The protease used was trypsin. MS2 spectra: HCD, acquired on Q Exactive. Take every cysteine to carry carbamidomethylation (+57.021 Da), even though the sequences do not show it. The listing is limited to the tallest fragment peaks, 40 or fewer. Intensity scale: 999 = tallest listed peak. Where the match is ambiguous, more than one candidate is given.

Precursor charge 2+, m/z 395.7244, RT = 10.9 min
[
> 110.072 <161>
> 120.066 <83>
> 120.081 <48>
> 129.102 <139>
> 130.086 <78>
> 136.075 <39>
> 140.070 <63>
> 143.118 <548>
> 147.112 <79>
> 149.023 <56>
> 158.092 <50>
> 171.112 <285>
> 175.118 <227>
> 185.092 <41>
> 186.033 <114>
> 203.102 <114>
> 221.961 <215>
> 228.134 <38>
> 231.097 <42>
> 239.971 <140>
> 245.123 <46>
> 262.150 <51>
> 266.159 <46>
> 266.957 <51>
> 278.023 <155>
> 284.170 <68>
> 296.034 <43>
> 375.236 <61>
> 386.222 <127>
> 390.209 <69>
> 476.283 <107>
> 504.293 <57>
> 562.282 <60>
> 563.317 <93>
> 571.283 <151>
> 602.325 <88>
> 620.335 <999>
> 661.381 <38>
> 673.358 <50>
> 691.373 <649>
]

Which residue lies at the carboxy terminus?
Arginine (R).

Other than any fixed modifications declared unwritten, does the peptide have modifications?
No, none.

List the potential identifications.
VAGSTLSR (confident)

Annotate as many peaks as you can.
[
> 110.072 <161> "none"
> 120.066 <83> "none"
> 120.081 <48> "none"
> 129.102 <139> "none"
> 130.086 <78> "none"
> 136.075 <39> "none"
> 140.070 <63> "none"
> 143.118 <548> "a2"
> 147.112 <79> "none"
> 149.023 <56> "none"
> 158.092 <50> "y1-NH3"
> 171.112 <285> "b2"
> 175.118 <227> "y1"
> 185.092 <41> "none"
> 186.033 <114> "none"
> 203.102 <114> "none"
> 221.961 <215> "none"
> 228.134 <38> "b3"
> 231.097 <42> "none"
> 239.971 <140> "none"
> 245.123 <46> "y2-NH3"
> 262.150 <51> "y2"
> 266.159 <46> "none"
> 266.957 <51> "none"
> 278.023 <155> "none"
> 284.170 <68> "none"
> 296.034 <43> "none"
> 375.236 <61> "y3"
> 386.222 <127> "none"
> 390.209 <69> "none"
> 476.283 <107> "y4"
> 504.293 <57> "none"
> 562.282 <60> "none"
> 563.317 <93> "y5"
> 571.283 <151> "none"
> 602.325 <88> "y6-H2O"
> 620.335 <999> "y6"
> 661.381 <38> "none"
> 673.358 <50> "y7-H2O"
> 691.373 <649> "y7"
]

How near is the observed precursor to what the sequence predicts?
From the calculated m/z, 395.7245, an error of -0.3 ppm follows.

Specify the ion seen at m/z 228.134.
The ion b3 gives the peak at m/z 228.134; it corresponds to the first 3 residues (VAG), charge 1+.

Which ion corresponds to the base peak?
For m/z 620.335, the assignment is y6: the last 6 residues (GSTLSR), charge 1+.